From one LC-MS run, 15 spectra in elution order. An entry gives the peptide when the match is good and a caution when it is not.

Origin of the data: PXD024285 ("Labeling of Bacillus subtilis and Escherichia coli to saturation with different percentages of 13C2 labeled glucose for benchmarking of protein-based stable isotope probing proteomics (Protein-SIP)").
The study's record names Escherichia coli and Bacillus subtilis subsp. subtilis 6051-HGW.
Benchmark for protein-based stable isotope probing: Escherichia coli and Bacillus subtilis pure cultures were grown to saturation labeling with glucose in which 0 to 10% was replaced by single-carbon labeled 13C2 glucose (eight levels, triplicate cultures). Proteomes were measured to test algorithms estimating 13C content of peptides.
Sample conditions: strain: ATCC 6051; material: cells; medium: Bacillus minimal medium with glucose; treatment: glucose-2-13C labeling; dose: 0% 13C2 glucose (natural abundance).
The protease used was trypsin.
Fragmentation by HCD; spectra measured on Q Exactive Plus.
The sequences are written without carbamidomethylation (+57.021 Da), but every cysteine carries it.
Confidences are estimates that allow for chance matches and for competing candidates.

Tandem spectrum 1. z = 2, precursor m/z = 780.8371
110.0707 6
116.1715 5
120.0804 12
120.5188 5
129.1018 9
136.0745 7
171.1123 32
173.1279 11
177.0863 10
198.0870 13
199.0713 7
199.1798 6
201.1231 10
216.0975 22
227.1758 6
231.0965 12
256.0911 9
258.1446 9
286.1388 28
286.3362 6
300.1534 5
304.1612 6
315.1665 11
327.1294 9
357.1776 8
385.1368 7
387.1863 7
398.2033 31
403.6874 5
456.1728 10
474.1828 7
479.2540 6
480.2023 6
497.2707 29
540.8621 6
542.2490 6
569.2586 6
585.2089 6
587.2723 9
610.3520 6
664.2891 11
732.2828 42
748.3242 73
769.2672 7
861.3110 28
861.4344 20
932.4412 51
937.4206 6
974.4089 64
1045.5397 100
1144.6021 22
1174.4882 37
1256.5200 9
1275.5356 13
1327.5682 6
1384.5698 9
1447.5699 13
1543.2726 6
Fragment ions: 177.0863: y2, 456.1728: y5, 585.2089: y6, 732.2828: y7, 861.3110: y8, 974.4089: y9, 1174.4882: y11, 1275.5356: y12, 1447.5699: y14, 171.1123: b2, 286.1388: b3, 387.1863: b4, 587.2723: b6, 1256.5200: b11, 1327.5682: b12, 1384.5698: b13, 216.0975: y3-18, 569.2586: b6-18, 258.1446: a3, 231.0965: internal-TE, 120.0804: immonium F
Top hit: LGDTEALEFEEAGAS plus a sodium ion in place of a proton (+21.982 Da), site not determined
How sure: strong

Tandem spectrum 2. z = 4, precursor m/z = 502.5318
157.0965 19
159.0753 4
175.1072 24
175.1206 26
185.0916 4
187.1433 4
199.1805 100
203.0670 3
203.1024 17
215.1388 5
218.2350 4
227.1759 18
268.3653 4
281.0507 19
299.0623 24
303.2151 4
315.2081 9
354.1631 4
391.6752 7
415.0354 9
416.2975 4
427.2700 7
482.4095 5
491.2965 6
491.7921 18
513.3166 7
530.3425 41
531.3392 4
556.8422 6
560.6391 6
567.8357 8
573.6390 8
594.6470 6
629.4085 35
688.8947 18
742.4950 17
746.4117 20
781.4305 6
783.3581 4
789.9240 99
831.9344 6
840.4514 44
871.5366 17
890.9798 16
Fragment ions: 175.1206: y1, 303.2151: y2, 416.2975: y3, 530.3425: y4, 629.4085: y5, 315.2081: y5^2, 742.4950: y6, 871.5366: y7, 556.8422: y9^2, 688.8947: y11^2, 746.4117: y12^2, 789.9240: y13^2, 840.4514: y14^2, 560.6391: y14^3, 890.9798: y15^2, 227.1759: b2, 513.3166: y4-17, 427.2700: y7-18^2, 491.2965: y8-18^2, 491.7921: y8-17^2, 831.9344: y14-17^2, 199.1805: a2, 175.1072: internal-TT-28, 185.0916: internal-TT-18, 187.1433: internal-IT-28, 203.0670: internal-SD, 203.1024: internal-TT, 215.1388: internal-IT
Top hit: IITTSDEILQELVNLKR + a sodium ion in place of a proton (+21.982 Da) (site open)
How sure: strong

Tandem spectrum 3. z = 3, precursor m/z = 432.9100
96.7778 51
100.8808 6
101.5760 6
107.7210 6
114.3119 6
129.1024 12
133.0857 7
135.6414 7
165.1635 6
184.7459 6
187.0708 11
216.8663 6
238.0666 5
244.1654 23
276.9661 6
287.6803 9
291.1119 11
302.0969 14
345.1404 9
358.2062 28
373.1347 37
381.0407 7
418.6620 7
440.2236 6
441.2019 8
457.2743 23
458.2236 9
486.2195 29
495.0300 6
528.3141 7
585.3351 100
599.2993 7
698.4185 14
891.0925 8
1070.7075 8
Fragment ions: 244.1654: y2, 358.2062: y4, 457.2743: y5, 528.3141: y6, 585.3351: y7, 698.4185: y8, 187.0708: b2, 302.0969: b3, 373.1347: b4, 486.2195: b5, 599.2993: b6, 129.1024: y1-18, 345.1404: a4, 458.2236: a5
Top hit: N(deam)ADAILLGAVGGPK
How sure: very strong
Formula: C57H97N15O19
Precursor mass error: -0.3 ppm
Cleavages seen: 10 of 13

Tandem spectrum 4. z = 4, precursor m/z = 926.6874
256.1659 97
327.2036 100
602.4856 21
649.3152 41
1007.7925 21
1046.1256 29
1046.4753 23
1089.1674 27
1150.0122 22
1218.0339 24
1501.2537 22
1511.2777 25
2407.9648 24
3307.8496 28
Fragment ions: 649.3152: y5, 1218.0339: y22^2, 1007.7925: y28^3, 1046.1256: y29^3, 256.1659: b3, 327.2036: b4
Top hit: AALAIGADGVMAEVHPDPSVALSDSAQQMAIPEFEK, carrying a calcium ion in place of two protons (+37.947 Da) at an undetermined site
How sure: weak

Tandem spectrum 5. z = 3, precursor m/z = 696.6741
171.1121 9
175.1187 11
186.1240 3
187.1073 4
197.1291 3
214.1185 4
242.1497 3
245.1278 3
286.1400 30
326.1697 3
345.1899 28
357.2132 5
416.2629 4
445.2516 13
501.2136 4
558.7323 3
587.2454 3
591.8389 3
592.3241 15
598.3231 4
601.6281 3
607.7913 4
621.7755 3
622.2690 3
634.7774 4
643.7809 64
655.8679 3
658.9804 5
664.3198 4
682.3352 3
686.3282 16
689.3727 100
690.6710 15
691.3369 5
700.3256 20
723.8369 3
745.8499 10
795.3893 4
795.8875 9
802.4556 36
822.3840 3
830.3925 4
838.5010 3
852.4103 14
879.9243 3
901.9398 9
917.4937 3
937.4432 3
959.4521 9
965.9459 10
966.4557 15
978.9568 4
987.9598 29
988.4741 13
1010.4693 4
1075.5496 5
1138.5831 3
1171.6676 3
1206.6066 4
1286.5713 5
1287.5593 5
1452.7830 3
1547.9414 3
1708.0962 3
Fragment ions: no ion series assigned
Top hit: no confident match

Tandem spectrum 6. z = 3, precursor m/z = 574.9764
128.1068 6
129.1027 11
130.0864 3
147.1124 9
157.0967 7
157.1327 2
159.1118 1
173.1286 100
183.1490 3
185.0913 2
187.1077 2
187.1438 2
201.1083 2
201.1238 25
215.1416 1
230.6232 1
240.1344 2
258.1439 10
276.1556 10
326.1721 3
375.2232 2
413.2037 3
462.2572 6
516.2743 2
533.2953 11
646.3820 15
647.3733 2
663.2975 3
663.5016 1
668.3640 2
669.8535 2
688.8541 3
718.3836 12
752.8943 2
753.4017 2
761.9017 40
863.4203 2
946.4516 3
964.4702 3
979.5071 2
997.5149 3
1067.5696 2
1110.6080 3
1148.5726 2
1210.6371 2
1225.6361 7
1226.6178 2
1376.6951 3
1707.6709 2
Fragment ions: 147.1124: y1, 276.1556: y2, 375.2232: y3, 462.2572: y4, 533.2953: y5, 646.3820: y6, 997.5149: y9, 1110.6080: y10, 1225.6361: y11, 669.8535: y12^2, 718.3836: y13^2, 761.9017: y14^2, 201.1238: b2, 863.4203: b8, 964.4702: b9, 129.1027: y1-18, 130.0864: y1-17, 258.1439: y2-18, 516.2743: y5-17, 979.5071: y9-18, 752.8943: y14-18^2, 753.4017: y14-17^2, 946.4516: b9-18, 173.1286: a2, 157.0967: internal-SP-28, 159.1118: internal-VS-28, 185.0913: internal-SP, 187.1077: internal-VS, 187.1438: internal-TI-28, 215.1416: internal-TI, 326.1721: internal-PLD, 413.2037: internal-SPLD
Top hit: TVSPLDIDTIIASVEK, carrying a sodium ion in place of a proton (+21.982 Da) at an undetermined site
How sure: strong

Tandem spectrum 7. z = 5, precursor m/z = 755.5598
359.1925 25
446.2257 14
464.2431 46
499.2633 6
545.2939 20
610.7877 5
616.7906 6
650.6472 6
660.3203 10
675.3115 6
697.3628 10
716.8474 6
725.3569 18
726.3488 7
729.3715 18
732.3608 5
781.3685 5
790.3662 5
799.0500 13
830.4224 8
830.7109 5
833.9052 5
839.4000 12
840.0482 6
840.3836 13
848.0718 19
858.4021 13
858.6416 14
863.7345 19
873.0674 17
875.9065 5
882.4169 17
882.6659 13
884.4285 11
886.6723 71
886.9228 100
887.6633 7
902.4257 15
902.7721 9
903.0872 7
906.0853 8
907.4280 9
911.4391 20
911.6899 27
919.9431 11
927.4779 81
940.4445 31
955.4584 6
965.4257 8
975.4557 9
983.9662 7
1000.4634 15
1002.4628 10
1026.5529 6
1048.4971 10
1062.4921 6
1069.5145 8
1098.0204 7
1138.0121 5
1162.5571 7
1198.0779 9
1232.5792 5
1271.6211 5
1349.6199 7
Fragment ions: no ion series assigned
Top hit: no reliable match

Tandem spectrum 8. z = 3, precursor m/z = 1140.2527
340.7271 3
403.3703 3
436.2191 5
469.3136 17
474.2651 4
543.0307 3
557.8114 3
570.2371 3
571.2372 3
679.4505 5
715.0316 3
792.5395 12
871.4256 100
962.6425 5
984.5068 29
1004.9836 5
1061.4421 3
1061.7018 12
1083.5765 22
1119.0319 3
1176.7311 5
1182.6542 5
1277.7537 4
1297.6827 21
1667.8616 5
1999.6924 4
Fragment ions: 474.2651: y4, 871.4256: y8, 436.2191: y8^2, 984.5068: y9, 1083.5765: y10, 1182.6542: y11, 1297.6827: y12, 469.3136: b4, 679.4505: b6, 792.5395: b7, 962.6425: b9, 1061.7018: b10, 1176.7311: b11, 1667.8616: b15, 1004.9836: b18^2, 1119.0319: b20^2, 570.2371: internal-PDEID
Top hit: KLNIPIIGIVDTN(deam)CDPDEIDVVIPANDDAIR
How sure: strong
Formula: C148H244N38O52S
Precursor mass error: +0.7 ppm
Cleavages seen: 14 of 30

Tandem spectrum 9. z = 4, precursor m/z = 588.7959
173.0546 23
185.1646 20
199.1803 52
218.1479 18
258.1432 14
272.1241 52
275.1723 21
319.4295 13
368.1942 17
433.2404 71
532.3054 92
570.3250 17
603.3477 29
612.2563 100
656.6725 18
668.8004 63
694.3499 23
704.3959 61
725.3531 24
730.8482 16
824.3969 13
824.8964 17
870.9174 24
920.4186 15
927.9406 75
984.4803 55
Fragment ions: 218.1479: y2, 433.2404: y4, 532.3054: y5, 603.3477: y6, 704.3959: y7, 870.9174: y16^2, 927.9406: y17^2, 984.4803: y18^2, 173.0546: b2, 272.1241: b3, 258.1432: y5-17^2
Top hit: DGVILNDESLELLAQTAVSQAK with a calcium ion in place of two protons (+37.947 Da); the site is not settled
How sure: weak

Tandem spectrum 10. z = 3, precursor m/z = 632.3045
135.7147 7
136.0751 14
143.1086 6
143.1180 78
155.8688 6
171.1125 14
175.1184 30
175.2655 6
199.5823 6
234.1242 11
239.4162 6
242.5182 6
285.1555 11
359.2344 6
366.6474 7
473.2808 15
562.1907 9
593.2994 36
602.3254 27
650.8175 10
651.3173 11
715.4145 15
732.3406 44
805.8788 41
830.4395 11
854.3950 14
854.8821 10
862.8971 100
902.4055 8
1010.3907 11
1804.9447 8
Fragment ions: 175.1184: y1, 359.2344: y3, 473.2808: y4, 602.3254: y5, 715.4145: y6, 830.4395: y7, 650.8175: y11^2, 732.3406: y12^2, 805.8788: y13^2, 862.8971: y14^2, 171.1125: b2, 285.1555: b3, 902.4055: b8, 854.3950: y14-17^2, 143.1180: a2, 562.1907: internal-NFYD(na), 136.0751: immonium Y, 651.3173: y11^2 M+1
Top hit: AVNFYDVAYDLENALR, carrying a sodium ion in place of a proton (+21.982 Da) at an undetermined site
How sure: strong

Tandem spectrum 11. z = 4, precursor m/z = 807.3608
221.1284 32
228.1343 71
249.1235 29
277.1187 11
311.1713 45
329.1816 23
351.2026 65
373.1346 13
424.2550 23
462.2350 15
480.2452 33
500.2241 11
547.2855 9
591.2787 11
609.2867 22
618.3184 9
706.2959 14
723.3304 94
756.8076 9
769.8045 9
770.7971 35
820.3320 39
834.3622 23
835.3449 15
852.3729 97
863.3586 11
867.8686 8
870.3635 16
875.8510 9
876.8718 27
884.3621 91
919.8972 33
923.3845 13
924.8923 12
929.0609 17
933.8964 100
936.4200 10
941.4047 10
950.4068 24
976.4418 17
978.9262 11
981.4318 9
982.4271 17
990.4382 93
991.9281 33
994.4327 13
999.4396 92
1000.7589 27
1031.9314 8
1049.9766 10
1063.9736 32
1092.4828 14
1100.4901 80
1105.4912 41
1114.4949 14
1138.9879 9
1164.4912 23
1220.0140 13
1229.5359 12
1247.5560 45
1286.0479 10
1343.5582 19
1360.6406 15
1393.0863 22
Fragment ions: 351.2026: y3, 480.2452: y4, 609.2867: y5, 723.3304: y6, 852.3729: y7, 999.4396: y8, 500.2241: y8^2, 1100.4901: y9, 1247.5560: y10, 1360.6406: y11, 950.4068: y15^2, 1164.4912: y19^2, 1343.5582: y22^2, 1393.0863: y23^2, 228.1343: b2, 329.1816: b3, 462.2350: y4-18, 591.2787: y5-18, 834.3622: y7-18, 835.3449: y7-17, 981.4318: y8-18, 1229.5359: y10-18, 941.4047: y15-18^2, 1220.0140: y20-17^2, 311.1713: b3-18, 424.2550: b4-18, 221.1284: internal-FT-28, 249.1235: internal-FT, 277.1187: internal-FE, 373.1346: internal-ENE
Top hit: NITIVDDQGNEQLCEVLFTFENEEFGK with a calcium ion in place of two protons (+37.947 Da); the site is not settled
How sure: strong

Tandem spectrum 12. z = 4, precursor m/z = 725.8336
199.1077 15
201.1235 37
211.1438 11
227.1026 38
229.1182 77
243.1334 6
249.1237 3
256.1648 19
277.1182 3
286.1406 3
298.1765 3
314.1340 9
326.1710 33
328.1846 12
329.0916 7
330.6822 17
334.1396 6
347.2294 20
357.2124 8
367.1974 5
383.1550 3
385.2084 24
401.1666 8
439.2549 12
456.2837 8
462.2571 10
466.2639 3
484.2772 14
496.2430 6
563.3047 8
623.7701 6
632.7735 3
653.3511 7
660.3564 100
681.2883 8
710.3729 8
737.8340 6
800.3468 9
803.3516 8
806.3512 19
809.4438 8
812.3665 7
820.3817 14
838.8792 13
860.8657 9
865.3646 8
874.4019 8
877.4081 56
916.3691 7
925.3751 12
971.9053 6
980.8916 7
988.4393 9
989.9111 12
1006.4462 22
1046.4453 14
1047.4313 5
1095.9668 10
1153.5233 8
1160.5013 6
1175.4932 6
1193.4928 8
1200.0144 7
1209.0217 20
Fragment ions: 347.2294: y3, 462.2571: y4, 563.3047: y5, 660.3564: y6, 330.6822: y6^2, 820.3817: y7, 877.4081: y8, 1006.4462: y9, 1153.5233: y10, 681.2883: y12^2, 737.8340: y13^2, 803.3516: y14^2, 860.8657: y15^2, 925.3751: y16^2, 989.9111: y17^2, 1046.4453: y18^2, 1095.9668: y19^2, 1160.5013: y20^2, 1209.0217: y21^2, 256.1648: b3, 385.2084: b4, 484.2772: b5, 710.3729: b7, 809.4438: b8, 988.4393: y9-18, 916.3691: y16-18^2, 980.8916: y17-18^2, 1200.0144: y21-18^2, 367.1974: b4-18, 466.2639: b5-18, 357.2124: a4, 456.2837: a5, 199.1077: internal-PT, 201.1235: internal-SI, 227.1026: internal-PE, 229.1182: internal-VE, 243.1334: internal-LE, 249.1237: internal-FE-28, 277.1182: internal-FE, 314.1340: internal-PTD, 326.1710: internal-EVP, 328.1846: internal-VVE, 334.1396: internal-FEG, 401.1666: internal-PTDS, 439.2549: internal-PEVL
Top hit: GVVEVPEVLEEDMIDAFEGCPTDSIK, carrying a sodium ion in place of a proton (+21.982 Da) at an undetermined site
How sure: strong

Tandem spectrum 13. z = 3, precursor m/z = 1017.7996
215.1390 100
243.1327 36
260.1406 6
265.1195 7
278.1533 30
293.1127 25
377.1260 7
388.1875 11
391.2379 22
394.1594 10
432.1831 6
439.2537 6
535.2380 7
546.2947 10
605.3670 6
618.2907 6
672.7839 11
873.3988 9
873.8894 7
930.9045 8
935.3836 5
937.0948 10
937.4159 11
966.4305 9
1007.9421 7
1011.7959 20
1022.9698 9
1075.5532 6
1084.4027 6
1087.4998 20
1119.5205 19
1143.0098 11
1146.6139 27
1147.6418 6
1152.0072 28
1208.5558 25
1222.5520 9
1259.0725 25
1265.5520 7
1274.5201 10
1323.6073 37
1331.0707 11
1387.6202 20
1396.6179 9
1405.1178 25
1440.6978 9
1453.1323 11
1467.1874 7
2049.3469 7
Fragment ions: 278.1533: y2, 391.2379: y3, 605.3670: y5, 1146.6139: y10, 930.9045: y16^2, 966.4305: y17^2, 1022.9698: y18^2, 1087.4998: y19^2, 1152.0072: y20^2, 1208.5558: y21^2, 1259.0725: y22^2, 1323.6073: y23^2, 1405.1178: y24^2, 243.1327: b2, 535.2380: b4, 260.1406: y2-18, 1143.0098: y20-18^2, 1396.6179: y24-17^2, 388.1875: b3-18, 215.1390: a2, 1011.7959: p-18^3, 265.1195: internal-YE-28, 293.1127: internal-YE, 394.1594: internal-YET
Top hit: EIYETLEEIADSCQSVANNLETIIMK, carrying a calcium ion in place of two protons (+37.947 Da) at an undetermined site
How sure: strong

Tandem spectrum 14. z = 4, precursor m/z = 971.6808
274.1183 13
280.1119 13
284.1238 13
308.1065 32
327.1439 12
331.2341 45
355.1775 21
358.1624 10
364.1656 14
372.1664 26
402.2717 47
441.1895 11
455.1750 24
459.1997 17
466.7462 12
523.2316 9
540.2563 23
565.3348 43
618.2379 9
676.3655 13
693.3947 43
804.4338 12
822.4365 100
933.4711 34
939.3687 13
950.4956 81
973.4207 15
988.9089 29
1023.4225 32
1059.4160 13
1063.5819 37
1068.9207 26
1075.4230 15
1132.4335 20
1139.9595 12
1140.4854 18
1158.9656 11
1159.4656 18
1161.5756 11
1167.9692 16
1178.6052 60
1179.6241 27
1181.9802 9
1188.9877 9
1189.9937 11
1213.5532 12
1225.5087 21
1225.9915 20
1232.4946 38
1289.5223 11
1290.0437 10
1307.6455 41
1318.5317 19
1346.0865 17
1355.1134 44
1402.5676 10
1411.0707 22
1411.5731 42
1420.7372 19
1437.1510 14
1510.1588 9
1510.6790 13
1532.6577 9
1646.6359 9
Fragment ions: no ion series assigned
Top hit: not identified

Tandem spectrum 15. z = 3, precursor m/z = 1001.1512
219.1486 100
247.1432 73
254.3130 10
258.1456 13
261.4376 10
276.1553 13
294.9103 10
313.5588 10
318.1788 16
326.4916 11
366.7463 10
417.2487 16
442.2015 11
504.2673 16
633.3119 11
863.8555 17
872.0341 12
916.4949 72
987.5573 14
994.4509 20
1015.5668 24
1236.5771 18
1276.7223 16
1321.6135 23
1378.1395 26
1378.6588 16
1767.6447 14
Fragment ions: 276.1553: y2, 504.2673: y4, 633.3119: y5, 916.4949: y8, 1015.5668: y9, 1236.5771: y22^2, 1321.6135: y24^2, 1378.1395: y25^2, 247.1432: b2, 417.2487: b4, 258.1456: y2-18, 219.1486: a2
Top hit: FVIGLAEENQDNATADLFVGLIEEVEK, carrying a calcium ion in place of two protons (+37.947 Da) at an undetermined site
How sure: weak